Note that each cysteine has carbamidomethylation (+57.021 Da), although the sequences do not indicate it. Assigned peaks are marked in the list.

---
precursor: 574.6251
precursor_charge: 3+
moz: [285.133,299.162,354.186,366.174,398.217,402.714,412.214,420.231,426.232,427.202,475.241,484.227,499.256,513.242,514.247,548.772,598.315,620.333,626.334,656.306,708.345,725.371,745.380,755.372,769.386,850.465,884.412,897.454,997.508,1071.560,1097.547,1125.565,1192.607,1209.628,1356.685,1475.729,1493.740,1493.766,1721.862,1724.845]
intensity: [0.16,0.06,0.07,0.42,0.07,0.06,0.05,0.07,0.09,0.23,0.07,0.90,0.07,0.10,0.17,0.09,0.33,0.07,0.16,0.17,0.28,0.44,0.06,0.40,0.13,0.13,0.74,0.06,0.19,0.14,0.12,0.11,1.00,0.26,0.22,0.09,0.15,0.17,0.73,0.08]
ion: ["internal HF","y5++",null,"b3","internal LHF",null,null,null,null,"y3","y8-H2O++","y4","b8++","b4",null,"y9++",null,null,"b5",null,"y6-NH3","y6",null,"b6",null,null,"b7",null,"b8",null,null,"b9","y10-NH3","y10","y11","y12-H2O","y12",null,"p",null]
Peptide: DLHFLEELQLGHN[+0.9840]R
Est. probability: 0.95
Formula: C76H116N22O24
Theoretical neutral mass: 1720.8533 Da
Explained intensity: 78%
Bond coverage: 10 of 13
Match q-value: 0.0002
From protein: Insulin-like growth factor-binding protein complex acid labile subunit (IGFALS, P35858)
Precursor neutral mass: 1720.853 Da

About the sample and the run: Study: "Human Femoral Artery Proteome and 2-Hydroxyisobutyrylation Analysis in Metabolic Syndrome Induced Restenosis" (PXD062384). The sample is from Homo sapiens. The sample was digested using trypsin. The data come from timsTOF Pro. The peak lists were processed by MaxQuant, which moves fragments of known charge to their 1+ m/z.